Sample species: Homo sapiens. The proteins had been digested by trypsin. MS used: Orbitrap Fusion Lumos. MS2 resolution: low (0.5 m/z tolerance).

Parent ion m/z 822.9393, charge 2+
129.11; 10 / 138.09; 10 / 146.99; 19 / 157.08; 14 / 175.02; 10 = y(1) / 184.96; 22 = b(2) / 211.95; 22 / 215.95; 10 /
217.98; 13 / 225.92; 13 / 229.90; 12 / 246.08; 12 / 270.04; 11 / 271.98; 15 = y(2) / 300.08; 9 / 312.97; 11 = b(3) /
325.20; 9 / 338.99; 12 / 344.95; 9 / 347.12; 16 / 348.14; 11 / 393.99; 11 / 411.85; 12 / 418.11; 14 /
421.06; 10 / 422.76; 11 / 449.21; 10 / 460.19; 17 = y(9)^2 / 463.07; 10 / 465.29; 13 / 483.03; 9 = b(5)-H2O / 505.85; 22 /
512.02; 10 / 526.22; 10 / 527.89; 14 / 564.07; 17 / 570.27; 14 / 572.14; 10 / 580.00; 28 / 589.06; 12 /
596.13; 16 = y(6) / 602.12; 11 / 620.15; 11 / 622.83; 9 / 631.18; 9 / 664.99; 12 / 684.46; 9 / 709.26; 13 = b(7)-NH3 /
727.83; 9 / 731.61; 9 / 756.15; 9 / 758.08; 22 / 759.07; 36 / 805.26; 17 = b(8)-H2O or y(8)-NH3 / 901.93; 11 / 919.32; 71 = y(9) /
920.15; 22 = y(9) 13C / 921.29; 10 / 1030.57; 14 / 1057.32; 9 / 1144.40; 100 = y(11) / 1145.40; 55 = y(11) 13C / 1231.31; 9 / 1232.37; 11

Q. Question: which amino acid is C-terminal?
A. The residue is arginine (R).

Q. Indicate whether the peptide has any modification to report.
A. The answer is no.

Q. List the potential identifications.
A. ALQTSPQPPEGPGLPR
Estimated confidence: 99%

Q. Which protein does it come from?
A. Inositol hexakisphosphate and diphosphoinositol-pentakisphosphate kinase 1 (PPIP5K1, Q6PFW1), residues 960 to 975.

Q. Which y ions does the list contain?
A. y1, y2, y6, y9 and y11.

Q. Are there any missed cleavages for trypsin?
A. Zero.

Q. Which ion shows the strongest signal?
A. You are looking at y(11) at m/z 1144.40, which corresponds to the last 11 residues (PQPPEGPGLPR), charge 1+.